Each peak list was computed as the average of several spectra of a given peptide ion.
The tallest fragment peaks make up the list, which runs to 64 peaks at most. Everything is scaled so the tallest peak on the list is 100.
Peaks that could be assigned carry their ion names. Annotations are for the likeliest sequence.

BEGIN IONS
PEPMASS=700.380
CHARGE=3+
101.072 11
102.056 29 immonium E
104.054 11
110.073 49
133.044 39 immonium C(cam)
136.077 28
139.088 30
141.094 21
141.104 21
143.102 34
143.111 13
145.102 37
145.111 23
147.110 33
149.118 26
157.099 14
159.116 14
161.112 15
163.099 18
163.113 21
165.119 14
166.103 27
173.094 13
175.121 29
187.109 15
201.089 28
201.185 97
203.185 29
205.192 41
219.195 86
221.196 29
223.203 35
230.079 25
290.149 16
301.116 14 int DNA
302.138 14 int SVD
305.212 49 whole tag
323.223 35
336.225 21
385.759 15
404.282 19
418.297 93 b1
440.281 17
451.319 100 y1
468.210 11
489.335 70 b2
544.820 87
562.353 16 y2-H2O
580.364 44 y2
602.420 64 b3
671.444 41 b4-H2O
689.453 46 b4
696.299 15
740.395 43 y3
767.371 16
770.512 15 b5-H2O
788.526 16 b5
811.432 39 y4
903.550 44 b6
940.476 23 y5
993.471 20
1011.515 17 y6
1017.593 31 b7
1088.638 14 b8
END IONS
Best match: [+304.2054]-IALSVDNAAEAC[+57.0215]EK[+304.2054] (prob. 99%)
Modified residues: an iTRAQ 8-plex tag on the N-terminus, carbamidomethylation on C12 and an iTRAQ 8-plex tag on K14
Formula: C75[13C]14H151N23[15N]2O30S
Calculated mass: 2098.1190 Da
Share of listed intensity explained: 43%
Bond coverage: 13 of 13
From protein: Lactoylglutathione lyase (gloA, P0AC81)

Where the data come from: The biological source of the sample is Escherichia coli. Acquired with HCD fragmentation.